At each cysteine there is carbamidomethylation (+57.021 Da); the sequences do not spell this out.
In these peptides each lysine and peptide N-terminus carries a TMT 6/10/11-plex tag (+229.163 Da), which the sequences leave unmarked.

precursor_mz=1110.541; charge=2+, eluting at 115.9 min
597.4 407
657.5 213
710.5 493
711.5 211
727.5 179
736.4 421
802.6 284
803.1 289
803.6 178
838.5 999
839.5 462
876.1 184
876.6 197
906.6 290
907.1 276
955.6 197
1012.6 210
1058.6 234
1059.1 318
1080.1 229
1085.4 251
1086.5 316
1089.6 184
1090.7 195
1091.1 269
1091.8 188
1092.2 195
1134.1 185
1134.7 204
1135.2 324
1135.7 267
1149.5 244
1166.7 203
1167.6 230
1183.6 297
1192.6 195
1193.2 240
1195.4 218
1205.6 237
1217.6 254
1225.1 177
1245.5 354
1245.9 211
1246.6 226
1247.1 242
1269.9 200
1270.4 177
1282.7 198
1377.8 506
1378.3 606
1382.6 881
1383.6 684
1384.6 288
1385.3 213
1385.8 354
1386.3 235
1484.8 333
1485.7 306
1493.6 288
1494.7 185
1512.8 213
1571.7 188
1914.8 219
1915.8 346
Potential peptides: {"GYFIQPTVFSDVTDDMR": "90%"}
Formula: C97[13C]4H151N22[15N]O31S | Theoretical neutral mass: 2219.0772 Da | Matched intensity: 37% | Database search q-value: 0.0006 | From protein: Aldehyde dehydrogenase 1A1 (ALDH1A1, P48644) | Organism: Bos taurus
Peak assignments: 838.5 is b(5) | 1382.6 is y(12) | 1383.6 is y(12) iso1 | 710.5 is b(4) | 839.5 is b(5) iso1 | 736.4 is y(6) | 597.4 is b(3) | 1484.8 is b(11) | 1485.7 is b(11) iso1 | 1493.6 is y(13)-NH3 | 1135.7 is b(8) | 1085.4 is y(9) | 1167.6 is y(10)-NH3 | 1914.8 is b(15) | 711.5 is b(4) iso1 | 1282.7 is b(9) | 1494.7 is y(13)-NH3 iso1

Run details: The study's record names Homo sapiens and Bos taurus. The sample: material: eye lens; extract: tryptic peptides, high-pH reversed-phase fraction; fraction: 4. Proteins were proteolysed with trypsin. Peptides were fragmented with CID and the spectra were recorded on Orbitrap Fusion Lumos. MS2 resolution: low (0.5 m/z tolerance).